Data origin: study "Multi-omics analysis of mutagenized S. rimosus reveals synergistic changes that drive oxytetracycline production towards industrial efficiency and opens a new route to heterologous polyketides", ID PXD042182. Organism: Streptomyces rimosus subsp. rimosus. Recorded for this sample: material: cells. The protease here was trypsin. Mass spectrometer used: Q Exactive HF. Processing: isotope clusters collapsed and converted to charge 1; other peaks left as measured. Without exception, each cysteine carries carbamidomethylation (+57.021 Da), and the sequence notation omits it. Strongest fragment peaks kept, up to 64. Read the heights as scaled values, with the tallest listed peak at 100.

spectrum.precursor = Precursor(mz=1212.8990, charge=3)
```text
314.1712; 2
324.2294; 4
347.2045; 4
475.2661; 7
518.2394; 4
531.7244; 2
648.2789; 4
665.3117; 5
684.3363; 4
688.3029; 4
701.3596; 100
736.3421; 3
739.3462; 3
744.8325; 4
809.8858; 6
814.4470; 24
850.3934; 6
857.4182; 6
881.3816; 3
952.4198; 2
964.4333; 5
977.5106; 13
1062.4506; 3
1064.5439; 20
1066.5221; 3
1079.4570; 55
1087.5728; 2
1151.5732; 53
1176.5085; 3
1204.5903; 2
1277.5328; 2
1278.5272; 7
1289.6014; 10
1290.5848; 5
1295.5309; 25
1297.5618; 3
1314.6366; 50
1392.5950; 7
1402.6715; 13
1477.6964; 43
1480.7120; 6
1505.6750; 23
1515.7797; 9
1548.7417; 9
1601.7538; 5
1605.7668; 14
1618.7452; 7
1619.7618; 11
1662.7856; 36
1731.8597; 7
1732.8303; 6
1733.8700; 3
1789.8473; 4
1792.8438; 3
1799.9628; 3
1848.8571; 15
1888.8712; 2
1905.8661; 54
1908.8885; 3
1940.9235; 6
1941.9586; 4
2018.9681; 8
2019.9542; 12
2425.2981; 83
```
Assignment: TDPGPHEFANNDPLLLGGEGGAYYSSYLPEQTAR
Assignment confidence: high
PTMs: none; Elemental formula: C161H234N42O55; Matched intensity: 70%; Cleavages seen: 20 of 33; Protein: Bacterial membrane protein YfhO (SRIMR7_25280, A0ABY3Z7K6); Protein's organism: Streptomyces rimosus; Observed mass: 3635.675 Da; Stretches of unproven order: T1-F8, N10-D12, G18-E19, P29-E30, T32-R34
Ion assignments:
* 347.2045 = y3+
* 475.2661 = y4+
* 701.3596 = y6+
* 814.4470 = y7+
* 977.5106 = y8+
* 1064.5439 = y9+
* 1151.5732 = y10+
* 1314.6366 = y11+
* 1477.6964 = y12+
* 739.3462 = y12++
* 1548.7417 = y13+
* 1605.7668 = y14+
* 1662.7856 = y15+
* 1848.8571 = y17+
* 1905.8661 = y18+
* 2018.9681 = y19+
* 1066.5221 = y20++
* 881.3816 = b8+
* 952.4198 = b9+
* 1295.5309 = b12+
* 648.2789 = b12++
* 1392.5950 = b13+
* 1505.6750 = b14+
* 1618.7452 = b15+
* 809.8858 = b15++
* 1731.8597 = b16+
* 684.3363 = y6-NH3+
* 1888.8712 = y18-NH3+
* 1277.5328 = b12-H2O+
* 1278.5272 = b12-NH3+
* 744.8325 = b14-NH3++
* 1601.7538 = b15-NH3+
* 857.4182 = b16-H2O++
* 324.2294 = int. PLL
* 518.2394 = int. PGPHE
* 665.3117 = int. PGPHEF
* 1619.7618 = b15+ 13C